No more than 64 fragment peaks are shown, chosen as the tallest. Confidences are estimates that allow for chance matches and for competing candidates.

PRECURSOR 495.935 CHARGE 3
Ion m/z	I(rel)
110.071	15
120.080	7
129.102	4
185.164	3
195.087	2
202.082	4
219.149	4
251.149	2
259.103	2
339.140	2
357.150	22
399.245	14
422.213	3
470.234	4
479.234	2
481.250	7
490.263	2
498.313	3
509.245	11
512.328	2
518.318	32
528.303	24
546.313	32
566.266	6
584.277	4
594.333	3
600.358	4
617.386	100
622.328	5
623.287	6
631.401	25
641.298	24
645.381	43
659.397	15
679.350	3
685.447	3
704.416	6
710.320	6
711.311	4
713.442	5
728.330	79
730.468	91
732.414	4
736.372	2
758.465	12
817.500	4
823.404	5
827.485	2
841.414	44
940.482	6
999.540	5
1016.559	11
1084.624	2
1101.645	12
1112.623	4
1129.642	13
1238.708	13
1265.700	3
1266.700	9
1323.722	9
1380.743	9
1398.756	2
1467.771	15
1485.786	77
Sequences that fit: {"RNKFVLSGNLHGGS": "99%"}
Formula: C64H104N22O19
Monoisotopic mass: 1484.7848 Da
Matched intensity: 84%
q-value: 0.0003
Source protein: Carboxypeptidase D (CPD, E1BLR9)
Position in protein: 246-259
Taxon: Bos taurus
Residues whose order the peaks leave open: R1-K3
Ions assigned: imm(H) (110.071), imm(F) (120.080), int(HG) (195.087), y3-H2O (202.082), int(LH) (251.149), int(SGN) (259.103), y4-H2O (339.140), y4 (357.150), b3 (399.245), int(GNLH) (422.213), y5 (470.234), prec-NH3+++ (490.263), a4 (518.318), b4-H2O (528.303), b4 (546.313), y6-H2O (566.266), y6 (584.277), a5 (617.386), y7-H2O (623.287), y7 (641.298), b5 (645.381), y8-H2O (710.320), y8 (728.330), a6 (730.468), b6 (758.465), y9-H2O (823.404), b7-H2O (827.485), y9 (841.414), y10 (940.482), b9-NH3 (999.540), b9 (1016.559), a10 (1101.645), b10-NH3 (1112.623), b10 (1129.642), a11 (1238.708), b11 (1266.700), b12 (1323.722), b13 (1380.743), prec (1485.786)

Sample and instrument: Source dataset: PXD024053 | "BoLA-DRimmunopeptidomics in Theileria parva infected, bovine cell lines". Source organism: Bos taurus. Sample preparation did not include digestion with a protease.